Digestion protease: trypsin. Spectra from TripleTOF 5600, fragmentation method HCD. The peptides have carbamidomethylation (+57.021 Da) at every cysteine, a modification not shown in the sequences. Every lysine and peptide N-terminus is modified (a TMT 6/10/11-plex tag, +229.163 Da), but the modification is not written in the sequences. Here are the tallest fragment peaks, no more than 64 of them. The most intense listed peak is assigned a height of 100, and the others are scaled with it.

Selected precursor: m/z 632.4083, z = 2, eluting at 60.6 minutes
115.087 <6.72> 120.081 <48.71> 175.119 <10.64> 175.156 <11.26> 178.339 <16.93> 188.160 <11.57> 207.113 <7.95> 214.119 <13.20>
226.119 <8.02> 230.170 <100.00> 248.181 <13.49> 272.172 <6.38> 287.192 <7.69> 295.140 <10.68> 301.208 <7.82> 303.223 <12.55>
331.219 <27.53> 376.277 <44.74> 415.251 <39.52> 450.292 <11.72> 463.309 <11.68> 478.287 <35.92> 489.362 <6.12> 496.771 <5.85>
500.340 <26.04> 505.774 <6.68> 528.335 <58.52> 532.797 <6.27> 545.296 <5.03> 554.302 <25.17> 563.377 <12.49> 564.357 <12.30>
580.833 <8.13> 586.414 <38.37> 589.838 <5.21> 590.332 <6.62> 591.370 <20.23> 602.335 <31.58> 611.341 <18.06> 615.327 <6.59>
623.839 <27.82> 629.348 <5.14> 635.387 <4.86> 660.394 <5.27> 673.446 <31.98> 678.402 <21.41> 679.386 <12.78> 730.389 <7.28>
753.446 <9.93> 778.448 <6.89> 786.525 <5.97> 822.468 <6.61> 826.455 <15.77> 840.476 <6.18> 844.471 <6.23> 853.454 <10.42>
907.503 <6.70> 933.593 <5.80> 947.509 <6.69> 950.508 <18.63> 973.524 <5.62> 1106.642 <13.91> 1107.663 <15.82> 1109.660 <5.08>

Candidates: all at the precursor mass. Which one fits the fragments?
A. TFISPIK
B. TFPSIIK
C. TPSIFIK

Option A, TFISPIK. b and y ions with a match: 10 for A, 6 for B and 4 for C.

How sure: 99%
Assignments: 120.081 = F immonium | 230.170 = intact tag | 303.223 = a1 | 331.219 = b1 | 376.277 = y1 | 450.292 = a2 | 478.287 = b2 | 489.362 = y2 | 563.377 = a3 | 586.414 = y3 | 591.370 = b3 | 660.394 = b4-H2O | 673.446 = y4 | 678.402 = b4 | 786.525 = y5 | 933.593 = y6